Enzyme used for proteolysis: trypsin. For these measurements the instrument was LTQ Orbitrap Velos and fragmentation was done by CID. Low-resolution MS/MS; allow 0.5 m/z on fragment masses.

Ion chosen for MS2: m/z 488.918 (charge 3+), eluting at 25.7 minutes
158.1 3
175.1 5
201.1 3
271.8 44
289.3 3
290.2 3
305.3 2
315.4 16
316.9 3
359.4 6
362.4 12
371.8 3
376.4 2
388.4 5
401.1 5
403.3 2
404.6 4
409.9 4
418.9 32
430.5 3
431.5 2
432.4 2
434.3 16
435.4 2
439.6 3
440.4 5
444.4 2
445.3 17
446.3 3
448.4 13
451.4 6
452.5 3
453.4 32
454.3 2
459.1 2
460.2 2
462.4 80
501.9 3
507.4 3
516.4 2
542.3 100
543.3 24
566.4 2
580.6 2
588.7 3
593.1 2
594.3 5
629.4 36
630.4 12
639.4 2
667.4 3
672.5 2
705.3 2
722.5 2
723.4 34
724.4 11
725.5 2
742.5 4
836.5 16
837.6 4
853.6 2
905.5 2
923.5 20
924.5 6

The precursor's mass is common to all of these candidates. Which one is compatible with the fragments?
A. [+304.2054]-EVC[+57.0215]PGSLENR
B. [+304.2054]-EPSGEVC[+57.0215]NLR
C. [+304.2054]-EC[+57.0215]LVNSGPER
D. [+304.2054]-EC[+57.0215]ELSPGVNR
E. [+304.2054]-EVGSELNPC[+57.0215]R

Select D ([+304.2054]-EC[+57.0215]ELSPGVNR).

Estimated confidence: high, 99%
Ion assignments: y1 at 175.1, y2 at 289.3, y3 at 388.4, y4 at 445.3, y5 at 542.3, y5^2 at 271.8, y6 at 629.4, y6^2 at 315.4, y7 at 742.5, y7^2 at 371.8, y9^2 at 516.4, b1 at 434.3, b2 at 594.3, b3 at 723.4, b3^2 at 362.4, b4 at 836.5, b4^2 at 418.9, b5 at 923.5, b5^2 at 462.4, y1-NH3 at 158.1, b3-H2O at 705.3, b5-H2O^2 at 453.4, b1 isotope at 435.4, y4 isotope at 446.3, y5 isotope at 543.3, y6 isotope at 630.4, b3 isotope at 724.4, b4 isotope at 837.6, b5 isotope at 924.5